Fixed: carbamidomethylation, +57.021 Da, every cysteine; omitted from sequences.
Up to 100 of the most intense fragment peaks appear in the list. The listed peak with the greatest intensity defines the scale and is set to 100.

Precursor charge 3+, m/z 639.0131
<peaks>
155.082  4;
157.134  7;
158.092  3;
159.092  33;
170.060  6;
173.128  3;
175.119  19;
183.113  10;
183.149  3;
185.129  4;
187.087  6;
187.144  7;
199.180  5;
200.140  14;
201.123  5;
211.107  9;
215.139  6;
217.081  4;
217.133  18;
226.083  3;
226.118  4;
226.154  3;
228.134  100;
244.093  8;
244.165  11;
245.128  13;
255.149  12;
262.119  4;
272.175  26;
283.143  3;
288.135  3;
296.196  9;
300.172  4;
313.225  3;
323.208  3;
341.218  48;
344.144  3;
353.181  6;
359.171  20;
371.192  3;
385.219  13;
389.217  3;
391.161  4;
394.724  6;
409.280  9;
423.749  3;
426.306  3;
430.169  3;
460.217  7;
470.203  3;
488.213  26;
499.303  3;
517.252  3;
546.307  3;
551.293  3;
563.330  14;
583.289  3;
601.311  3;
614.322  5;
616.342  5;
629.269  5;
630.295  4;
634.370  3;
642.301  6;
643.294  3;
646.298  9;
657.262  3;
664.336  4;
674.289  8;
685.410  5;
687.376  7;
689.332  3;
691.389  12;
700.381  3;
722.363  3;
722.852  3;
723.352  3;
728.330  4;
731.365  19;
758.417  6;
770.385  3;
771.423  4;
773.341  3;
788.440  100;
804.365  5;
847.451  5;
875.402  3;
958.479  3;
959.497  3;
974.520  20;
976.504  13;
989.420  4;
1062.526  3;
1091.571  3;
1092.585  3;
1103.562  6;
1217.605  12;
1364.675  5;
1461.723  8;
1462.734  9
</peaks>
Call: INLIPFNEWPGAPYKR
Assignment confidence: 99%
Mods: none
Formula: C92H135N23O22
Calculated mass: 1914.0152 Da
Mass error: +1.2 ppm
Backbone bonds with an ion: 12 of 15
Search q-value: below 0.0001
Protein's organism: Ruegeria pomeroyi
Measured neutral mass: 1914.017 Da
Residues whose order the peaks leave open: I1-N2, P13-K15
Identified fragments: [(175.12, "y1"), (563.33, "y4"), (634.37, "y5"), (691.39, "y6"), (788.44, "y7"), (394.72, "y7 2+"), (974.52, "y8"), (1103.56, "y9"), (1217.61, "y10"), (1364.68, "y11"), (1461.72, "y12"), (731.37, "y12 2+"), (228.13, "b2"), (341.22, "b3"), (158.09, "y1-NH3"), (546.31, "y4-NH3"), (722.36, "y12-H2O 2+"), (722.85, "y12-NH3 2+"), (211.11, "b2-NH3"), (323.21, "b3-H2O"), (200.14, "a2"), (313.23, "a3"), (155.08, "int. PG"), (217.13, "int. PF-CO"), (226.08, "int. NE-H2O"), (226.12, "int. PGA"), (244.09, "int. NE"), (245.13, "int. PF"), (262.12, "int. FN"), (359.17, "int. PFN"), (389.22, "int. PYK"), (391.16, "int. FNE"), (430.17, "int. NEW"), (470.20, "int. EWPG"), (488.21, "int. PFNE"), (674.29, "int. PFNEW"), (159.09, "Imm-W"), (723.35, "y12-NH3 2+ iso1"), (1462.73, "y12 iso1")]

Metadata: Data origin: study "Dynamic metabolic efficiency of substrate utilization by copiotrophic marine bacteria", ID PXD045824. The study covers Alteromonas macleodii and Ruegeria pomeroyi DSS-3. Conditions of this sample: strain: DSS-3; material: cells; medium: glucose + acetate. The proteins underwent trypsin digestion. MS instrument: Orbitrap Fusion.